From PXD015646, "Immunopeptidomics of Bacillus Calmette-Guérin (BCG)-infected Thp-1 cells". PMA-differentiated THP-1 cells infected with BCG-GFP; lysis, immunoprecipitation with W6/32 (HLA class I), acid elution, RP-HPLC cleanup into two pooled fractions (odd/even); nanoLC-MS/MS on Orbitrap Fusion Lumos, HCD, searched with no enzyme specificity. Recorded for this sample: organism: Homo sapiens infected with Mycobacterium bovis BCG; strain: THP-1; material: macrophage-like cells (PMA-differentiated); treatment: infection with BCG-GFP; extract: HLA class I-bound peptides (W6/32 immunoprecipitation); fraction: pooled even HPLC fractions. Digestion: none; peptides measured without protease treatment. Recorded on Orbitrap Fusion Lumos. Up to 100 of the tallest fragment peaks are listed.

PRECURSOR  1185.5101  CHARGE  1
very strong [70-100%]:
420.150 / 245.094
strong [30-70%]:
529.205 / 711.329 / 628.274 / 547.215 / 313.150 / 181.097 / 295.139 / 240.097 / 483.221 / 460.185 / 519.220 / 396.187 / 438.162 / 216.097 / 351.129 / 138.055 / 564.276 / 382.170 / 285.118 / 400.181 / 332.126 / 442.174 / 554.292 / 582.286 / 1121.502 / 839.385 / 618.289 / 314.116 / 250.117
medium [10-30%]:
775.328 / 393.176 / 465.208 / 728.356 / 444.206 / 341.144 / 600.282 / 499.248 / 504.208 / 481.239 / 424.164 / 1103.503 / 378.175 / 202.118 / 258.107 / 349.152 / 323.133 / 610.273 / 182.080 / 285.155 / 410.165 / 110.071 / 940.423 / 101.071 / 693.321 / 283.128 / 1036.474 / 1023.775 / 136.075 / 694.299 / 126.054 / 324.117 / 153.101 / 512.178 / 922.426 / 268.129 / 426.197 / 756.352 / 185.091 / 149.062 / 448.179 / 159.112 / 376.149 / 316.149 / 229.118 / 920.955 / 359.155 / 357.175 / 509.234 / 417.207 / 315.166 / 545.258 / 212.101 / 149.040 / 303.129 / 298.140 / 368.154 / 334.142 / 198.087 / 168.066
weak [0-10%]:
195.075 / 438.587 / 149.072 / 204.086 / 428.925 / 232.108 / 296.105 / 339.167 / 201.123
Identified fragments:
y1+	182.080
y2+	283.128
b2+	245.094
b3+	332.126
b4+	460.185
b5+	547.215
b7+	775.328
y3-H2O+	393.176
b2-CH4SO+	181.097
b3-CH4SO+	268.129
b4-CH4SO+	396.187
b5-CH4SO+	483.221
b5-H2O+	529.205
b6-CH4SO+	582.286
b6-H2O+	628.274
b7-CH4SO+	711.329
b8-CH4SO+	839.385
a5+	519.220
precursor-CH4SO+	1121.502
immonium Q	101.071
immonium Y	136.075
Possible identities:
1) M(+15.99)PSQSVEQTY: 0.99
Mods: oxidation on M1
Precursor error: +0.7 ppm
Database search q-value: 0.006
Order not shown by the fragments: M1-P2, V6-E7